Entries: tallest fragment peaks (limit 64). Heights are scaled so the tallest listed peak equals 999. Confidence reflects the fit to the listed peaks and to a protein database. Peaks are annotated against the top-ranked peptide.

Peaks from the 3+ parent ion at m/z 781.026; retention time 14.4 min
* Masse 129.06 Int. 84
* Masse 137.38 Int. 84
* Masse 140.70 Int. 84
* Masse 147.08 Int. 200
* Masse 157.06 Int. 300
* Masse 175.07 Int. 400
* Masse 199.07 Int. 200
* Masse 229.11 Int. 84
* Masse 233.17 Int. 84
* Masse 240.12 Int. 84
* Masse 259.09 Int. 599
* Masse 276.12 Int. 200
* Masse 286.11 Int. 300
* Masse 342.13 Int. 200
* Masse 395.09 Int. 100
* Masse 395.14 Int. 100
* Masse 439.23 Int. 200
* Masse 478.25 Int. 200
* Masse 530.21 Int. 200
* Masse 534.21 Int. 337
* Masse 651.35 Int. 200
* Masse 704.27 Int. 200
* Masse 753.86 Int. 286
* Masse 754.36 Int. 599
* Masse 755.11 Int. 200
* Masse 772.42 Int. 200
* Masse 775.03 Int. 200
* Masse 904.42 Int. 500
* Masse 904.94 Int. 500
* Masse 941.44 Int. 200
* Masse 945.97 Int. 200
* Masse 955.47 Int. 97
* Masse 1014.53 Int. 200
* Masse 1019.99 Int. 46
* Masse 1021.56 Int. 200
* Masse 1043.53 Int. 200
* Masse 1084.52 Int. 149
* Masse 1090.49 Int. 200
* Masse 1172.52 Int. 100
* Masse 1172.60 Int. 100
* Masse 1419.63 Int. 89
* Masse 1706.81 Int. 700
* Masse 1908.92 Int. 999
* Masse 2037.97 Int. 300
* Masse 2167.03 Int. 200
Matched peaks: y7 (941.44), y12²⁺ (753.86), y14 +SL (1706.81), y15²⁺ +T (904.42), y16 +T (1908.92), y17 +E (2037.97), y18 +E (2167.03), b2 +SS (175.07), b5 +EET (534.21), y16-H2O²⁺ (945.97), b2-H2O (157.06), b3-H2O (286.11), b7-H2O (704.27), a2 (147.08), a3 (276.12), parent-H2O³⁺ (775.03), EE internal (259.09)
First choice: SSEETTSLSDYVTRM[Oxidation]PEHQK 0.90
Modifications: oxidation on M15
Calculated mass: 2340.0540 Da
Matched intensity: 56%
Backbone bonds with an ion: 7 of 19
Precursor neutral mass: 2340.056 Da
Residues whose order the peaks leave open: S7-L8, S9-T13, R14-K20

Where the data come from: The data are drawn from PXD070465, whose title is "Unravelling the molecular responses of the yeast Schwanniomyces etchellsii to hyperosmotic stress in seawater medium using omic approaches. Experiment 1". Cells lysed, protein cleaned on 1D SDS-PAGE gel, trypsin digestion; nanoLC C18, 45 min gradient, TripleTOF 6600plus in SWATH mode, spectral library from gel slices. Sample conditions: organism: Schwanniomyces etchellsii; strain: CECT 11406; material: yeast cells. Proteolytic enzyme: trypsin. Instrument used: TripleTOF 6600+.